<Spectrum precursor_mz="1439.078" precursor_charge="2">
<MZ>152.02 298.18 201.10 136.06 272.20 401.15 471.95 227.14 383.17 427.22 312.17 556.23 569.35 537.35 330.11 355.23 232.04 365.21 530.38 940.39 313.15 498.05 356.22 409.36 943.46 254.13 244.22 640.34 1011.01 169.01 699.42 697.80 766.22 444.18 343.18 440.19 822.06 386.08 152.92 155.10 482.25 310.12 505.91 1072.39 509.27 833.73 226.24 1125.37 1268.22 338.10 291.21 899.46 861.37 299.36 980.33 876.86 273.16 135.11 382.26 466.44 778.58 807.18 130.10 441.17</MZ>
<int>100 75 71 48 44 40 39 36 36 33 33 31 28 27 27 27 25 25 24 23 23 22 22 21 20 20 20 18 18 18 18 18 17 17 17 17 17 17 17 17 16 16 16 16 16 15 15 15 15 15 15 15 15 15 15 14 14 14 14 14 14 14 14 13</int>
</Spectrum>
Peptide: none found

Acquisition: Organism of origin: Mus musculus. Analysis was carried out on Orbitrap Fusion Lumos. Fragment m/z values are accurate only to about 0.5.